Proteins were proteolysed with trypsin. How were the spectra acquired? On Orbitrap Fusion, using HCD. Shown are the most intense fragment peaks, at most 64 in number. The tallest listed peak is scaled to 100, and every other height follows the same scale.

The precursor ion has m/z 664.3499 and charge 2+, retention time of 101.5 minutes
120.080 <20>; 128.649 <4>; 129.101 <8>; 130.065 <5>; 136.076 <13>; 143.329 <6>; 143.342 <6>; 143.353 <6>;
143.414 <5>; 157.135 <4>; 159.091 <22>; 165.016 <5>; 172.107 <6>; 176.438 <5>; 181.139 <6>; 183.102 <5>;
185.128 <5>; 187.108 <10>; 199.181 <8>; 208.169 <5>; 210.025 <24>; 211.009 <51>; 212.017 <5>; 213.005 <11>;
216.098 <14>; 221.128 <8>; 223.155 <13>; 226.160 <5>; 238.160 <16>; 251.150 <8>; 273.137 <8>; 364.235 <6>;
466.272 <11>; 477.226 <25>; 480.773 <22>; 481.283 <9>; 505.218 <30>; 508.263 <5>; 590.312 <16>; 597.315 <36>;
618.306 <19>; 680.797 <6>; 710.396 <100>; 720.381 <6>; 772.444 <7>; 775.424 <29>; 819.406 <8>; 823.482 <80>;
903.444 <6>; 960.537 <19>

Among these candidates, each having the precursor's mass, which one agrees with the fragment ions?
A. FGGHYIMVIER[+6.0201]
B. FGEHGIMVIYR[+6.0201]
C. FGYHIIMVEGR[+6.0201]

C.

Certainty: 99%
Labelled peaks: 120.080 [F immonium]; 136.076 [Y immonium]; 181.139 [y1]; 223.155 [internal HI-CO]; 238.160 [y2]; 251.150 [internal HI]; 364.235 [internal HII]; 466.272 [y4]; 477.226 [a4]; 480.773 [y8^2+]; 505.218 [b4]; 590.312 [a5]; 597.315 [y5]; 618.306 [b5]; 710.396 [y6]; 823.482 [y7]; 960.537 [y8]